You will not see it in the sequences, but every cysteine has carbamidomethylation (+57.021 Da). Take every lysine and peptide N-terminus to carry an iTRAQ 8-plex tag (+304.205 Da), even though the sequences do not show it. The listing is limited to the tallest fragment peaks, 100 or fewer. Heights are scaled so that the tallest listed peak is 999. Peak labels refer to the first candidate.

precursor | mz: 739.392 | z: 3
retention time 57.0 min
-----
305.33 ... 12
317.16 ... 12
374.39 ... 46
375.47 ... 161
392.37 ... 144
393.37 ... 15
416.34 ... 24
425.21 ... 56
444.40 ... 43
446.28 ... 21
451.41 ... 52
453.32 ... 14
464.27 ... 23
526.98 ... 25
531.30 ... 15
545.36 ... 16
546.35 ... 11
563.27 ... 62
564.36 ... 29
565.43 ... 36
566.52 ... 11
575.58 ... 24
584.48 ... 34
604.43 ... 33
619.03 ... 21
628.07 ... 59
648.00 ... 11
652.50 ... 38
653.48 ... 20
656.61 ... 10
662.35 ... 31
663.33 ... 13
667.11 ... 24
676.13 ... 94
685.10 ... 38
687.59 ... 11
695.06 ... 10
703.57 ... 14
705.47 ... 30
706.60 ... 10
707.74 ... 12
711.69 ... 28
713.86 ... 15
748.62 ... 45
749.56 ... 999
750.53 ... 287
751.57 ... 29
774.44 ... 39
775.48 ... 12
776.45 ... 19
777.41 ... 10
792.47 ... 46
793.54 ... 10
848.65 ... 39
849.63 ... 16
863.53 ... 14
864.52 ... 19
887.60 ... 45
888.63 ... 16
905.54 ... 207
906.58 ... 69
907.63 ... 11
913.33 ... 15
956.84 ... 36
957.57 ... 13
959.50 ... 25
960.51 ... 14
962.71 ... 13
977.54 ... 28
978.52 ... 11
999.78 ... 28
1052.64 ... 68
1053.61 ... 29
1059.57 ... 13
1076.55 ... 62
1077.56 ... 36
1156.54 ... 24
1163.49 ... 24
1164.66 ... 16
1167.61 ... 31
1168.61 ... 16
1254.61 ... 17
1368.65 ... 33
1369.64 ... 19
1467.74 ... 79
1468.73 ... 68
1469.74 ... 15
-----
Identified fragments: y(4)++ (375.47), b(1) (392.37), b(1) iso1 (393.37), y(1) (451.41), b(7)++ (526.98), y(2) (565.43), y(2) iso1 (566.52), b(8)++ (584.48), b(3) (604.43), b(9)-H2O++ (619.03), b(9)++ (628.07), y(3) (652.50), y(3) iso1 (653.48), b(10)-H2O++ (676.13), b(10)++ (685.10), b(4) (705.47), b(4) iso1 (706.60), y(4) (749.56), y(4) iso1 (750.53), b(5) (792.47), b(5) iso1 (793.54), y(5) (848.65), y(5) iso1 (849.63), b(6)-H2O (887.60), b(6)-H2O iso1 (888.63), b(6) (905.54), b(6) iso1 (906.58), b(7) (1052.64), b(7) iso1 (1053.61), b(8) (1167.61), b(8) iso1 (1168.61), b(10) (1368.65), b(10) iso1 (1369.64), b(11) (1467.74), b(11) iso1 (1468.73)
Top candidate: SPDTSIFDSNVPSNK (very high, 99%)
Modifications: only the fixed ones; Chemical formula: C82[13C]14H154N24[15N]2O33; Monoisotopic mass: 2215.1582 Da; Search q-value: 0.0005; From protein: Zinc finger CCCH domain-containing protein 14 (Zc3h14, Q7TMD5); Precursor neutral mass: 2215.154 Da; Residues the ladder does not order: P2-D3

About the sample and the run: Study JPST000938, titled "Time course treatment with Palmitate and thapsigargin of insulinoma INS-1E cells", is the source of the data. The sample under study is from Rattus rattus. Conditions of this sample: material: INS-1E insulinoma cells; strain: INS-1E. Digestion: trypsin. The instrument was LTQ Orbitrap Velos, and the fragmentation method was CID. Fragment masses are of low resolution, good to about 0.5 m/z.